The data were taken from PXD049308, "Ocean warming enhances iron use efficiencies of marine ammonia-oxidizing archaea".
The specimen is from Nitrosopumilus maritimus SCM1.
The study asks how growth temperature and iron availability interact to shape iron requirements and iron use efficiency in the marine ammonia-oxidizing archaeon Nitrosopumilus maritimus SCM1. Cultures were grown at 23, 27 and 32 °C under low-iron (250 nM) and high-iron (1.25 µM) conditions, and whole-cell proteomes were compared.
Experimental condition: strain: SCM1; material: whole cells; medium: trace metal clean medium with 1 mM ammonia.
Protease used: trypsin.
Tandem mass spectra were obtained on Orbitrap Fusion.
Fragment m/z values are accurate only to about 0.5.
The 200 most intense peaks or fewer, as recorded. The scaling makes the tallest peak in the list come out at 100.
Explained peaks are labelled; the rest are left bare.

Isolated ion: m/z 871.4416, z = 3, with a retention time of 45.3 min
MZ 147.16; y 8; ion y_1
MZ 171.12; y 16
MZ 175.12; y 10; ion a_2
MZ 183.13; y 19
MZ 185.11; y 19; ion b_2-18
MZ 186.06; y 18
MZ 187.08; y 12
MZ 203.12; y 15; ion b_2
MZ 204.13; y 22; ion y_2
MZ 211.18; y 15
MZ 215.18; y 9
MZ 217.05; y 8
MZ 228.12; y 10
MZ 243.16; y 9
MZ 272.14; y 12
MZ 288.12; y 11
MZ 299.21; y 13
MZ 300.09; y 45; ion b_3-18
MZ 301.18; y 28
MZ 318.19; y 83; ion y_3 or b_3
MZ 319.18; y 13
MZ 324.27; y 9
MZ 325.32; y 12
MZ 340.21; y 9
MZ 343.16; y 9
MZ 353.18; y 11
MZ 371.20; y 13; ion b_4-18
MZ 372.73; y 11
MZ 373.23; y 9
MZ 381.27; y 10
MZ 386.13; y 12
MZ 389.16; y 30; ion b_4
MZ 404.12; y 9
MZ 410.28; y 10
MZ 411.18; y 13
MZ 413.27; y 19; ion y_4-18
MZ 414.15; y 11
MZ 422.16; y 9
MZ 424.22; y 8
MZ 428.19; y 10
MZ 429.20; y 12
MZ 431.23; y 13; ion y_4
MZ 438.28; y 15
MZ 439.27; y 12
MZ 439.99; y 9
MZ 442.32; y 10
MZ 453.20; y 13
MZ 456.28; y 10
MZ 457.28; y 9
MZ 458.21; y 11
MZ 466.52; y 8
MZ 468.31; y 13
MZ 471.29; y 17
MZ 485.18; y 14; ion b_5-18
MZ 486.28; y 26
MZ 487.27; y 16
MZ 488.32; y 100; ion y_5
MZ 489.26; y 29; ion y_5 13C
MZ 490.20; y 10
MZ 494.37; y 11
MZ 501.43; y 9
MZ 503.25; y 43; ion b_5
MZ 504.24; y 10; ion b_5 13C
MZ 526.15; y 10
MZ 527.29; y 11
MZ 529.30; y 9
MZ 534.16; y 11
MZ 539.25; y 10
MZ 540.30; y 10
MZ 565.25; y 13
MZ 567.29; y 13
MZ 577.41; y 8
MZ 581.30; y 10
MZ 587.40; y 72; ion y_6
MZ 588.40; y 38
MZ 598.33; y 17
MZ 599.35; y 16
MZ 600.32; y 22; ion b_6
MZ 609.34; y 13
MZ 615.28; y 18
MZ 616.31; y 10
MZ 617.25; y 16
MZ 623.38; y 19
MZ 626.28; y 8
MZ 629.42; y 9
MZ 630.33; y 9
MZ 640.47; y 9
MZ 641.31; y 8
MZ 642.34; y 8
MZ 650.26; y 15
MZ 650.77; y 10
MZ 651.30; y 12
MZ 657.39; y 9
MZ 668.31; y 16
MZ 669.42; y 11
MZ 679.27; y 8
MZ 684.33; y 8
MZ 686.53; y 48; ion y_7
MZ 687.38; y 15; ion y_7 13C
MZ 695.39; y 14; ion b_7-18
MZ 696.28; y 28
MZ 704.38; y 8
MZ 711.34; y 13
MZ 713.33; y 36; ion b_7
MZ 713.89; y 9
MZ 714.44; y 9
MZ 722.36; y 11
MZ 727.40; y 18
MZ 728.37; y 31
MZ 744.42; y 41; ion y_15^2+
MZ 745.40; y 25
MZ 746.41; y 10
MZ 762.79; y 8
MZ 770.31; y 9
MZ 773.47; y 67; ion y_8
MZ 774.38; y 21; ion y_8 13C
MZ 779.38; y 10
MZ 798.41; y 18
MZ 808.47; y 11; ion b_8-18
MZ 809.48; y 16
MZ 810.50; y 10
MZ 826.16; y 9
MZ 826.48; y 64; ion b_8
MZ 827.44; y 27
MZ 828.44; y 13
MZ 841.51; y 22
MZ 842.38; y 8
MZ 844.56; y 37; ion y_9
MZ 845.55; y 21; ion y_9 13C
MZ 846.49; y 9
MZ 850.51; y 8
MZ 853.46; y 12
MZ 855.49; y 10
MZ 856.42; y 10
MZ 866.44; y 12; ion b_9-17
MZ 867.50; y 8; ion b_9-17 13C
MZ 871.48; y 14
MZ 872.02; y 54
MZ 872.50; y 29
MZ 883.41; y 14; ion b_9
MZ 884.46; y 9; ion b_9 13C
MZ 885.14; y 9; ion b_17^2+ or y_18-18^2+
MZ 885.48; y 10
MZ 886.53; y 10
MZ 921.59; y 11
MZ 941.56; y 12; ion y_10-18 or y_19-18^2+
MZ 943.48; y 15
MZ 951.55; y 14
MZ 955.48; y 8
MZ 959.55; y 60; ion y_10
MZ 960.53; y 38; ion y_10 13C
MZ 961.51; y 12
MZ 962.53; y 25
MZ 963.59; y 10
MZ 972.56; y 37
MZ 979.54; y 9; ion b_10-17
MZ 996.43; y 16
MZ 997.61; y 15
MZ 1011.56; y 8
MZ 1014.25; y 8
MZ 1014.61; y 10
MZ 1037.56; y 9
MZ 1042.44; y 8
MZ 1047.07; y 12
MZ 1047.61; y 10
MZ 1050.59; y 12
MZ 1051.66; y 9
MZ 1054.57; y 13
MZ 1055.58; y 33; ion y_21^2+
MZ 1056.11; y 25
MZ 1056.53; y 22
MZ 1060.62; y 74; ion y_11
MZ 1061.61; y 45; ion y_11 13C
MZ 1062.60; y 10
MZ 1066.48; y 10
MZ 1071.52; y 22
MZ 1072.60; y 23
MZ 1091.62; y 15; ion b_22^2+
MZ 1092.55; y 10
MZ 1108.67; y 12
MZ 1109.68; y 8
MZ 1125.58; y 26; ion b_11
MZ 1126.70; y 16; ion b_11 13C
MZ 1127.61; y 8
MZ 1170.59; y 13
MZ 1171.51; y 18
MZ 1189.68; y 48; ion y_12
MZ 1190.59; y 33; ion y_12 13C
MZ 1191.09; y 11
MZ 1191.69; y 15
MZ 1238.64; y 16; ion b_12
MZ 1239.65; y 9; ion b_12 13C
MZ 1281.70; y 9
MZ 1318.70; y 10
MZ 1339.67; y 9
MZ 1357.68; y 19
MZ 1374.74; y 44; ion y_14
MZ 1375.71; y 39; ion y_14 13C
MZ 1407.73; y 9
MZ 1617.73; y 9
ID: DSDANPLLGLELGQETDASVVGLNGK - 99%
PTMs: none; Calculated monoisotopic mass: 2611.2977 Da; Error: +2.0 ppm; Explained intensity: 43%; Protein's organism: Nitrosopumilus maritimus; Residues the ladder does not order: D1-S2, D3-A4, L10-E11, G13-Q14, L23-N24